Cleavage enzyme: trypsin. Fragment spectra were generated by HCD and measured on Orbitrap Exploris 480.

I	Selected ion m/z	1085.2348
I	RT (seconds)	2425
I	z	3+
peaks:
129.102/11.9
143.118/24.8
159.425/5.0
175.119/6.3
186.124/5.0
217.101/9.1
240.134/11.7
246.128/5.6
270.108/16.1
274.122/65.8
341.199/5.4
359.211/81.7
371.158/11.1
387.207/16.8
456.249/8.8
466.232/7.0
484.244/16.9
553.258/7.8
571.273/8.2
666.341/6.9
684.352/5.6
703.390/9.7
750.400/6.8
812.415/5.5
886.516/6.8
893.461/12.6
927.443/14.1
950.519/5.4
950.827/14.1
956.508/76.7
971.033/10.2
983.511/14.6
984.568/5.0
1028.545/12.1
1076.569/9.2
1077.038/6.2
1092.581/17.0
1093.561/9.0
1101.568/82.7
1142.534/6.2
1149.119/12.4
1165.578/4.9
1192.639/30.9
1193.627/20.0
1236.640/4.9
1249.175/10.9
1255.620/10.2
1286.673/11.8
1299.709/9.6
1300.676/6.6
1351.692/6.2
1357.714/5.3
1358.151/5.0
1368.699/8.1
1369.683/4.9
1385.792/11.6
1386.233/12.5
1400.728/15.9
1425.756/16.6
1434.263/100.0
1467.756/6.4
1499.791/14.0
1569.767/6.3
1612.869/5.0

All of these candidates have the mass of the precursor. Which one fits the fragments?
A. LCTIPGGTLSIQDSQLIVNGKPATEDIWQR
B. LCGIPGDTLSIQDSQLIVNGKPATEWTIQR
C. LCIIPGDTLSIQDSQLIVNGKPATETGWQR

B
Series b and y, matched ions: 3 for A, 18 for B and 4 for C.

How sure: 0.99
Explained peaks:
175.119	y1
186.124	int. GK
217.101	b2
246.128	a3
270.108	int. PGD
274.122	b3
359.211	a4
371.158	int. PGDT
387.207	b4
484.244	int. PGDTL
571.273	int. PGDTLS
703.390	y5
750.400	y13++
971.033	y17++
1028.545	y18++
1092.581	y19++
1101.568	y9
1149.119	y20++
1192.639	y21++
1249.175	y22++
1299.709	y23++
1400.728	y12
1434.263	y26++
1467.756	b28-NH3++
1499.791	y13
1612.869	y14